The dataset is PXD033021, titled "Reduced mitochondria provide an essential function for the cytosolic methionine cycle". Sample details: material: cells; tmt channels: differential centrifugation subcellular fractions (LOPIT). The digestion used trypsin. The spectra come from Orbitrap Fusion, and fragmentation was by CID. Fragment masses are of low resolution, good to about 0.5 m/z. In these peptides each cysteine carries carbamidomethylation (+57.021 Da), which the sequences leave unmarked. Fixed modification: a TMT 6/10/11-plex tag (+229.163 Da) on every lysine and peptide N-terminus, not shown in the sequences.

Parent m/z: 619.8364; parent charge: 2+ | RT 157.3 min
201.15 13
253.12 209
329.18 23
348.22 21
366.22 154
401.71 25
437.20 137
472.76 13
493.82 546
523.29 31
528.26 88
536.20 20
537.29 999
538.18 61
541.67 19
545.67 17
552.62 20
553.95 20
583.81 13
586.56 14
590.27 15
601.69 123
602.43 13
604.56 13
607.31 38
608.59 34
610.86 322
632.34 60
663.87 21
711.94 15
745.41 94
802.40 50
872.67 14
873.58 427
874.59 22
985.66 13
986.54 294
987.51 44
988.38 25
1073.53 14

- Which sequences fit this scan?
  ECILGALSF, probability 99%

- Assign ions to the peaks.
  253.12 [y2], 348.22 [y3-H2O], 366.22 [y3], 437.20 [y4], 607.31 [y6], 610.86 [precursor-H2O++], 632.34 [b3], 745.41 [b4], 802.40 [b5], 873.58 [b6], 874.59 [b6 iso1], 986.54 [b7], 987.51 [b7 iso1]

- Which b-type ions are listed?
  b3, b4, b5, b6 and b7.

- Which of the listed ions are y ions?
  y2, y3, y4 and y6.

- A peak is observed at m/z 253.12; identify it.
  m/z 253.12 is assigned as y2, that is, the last 2 residues (SF), charge 1+.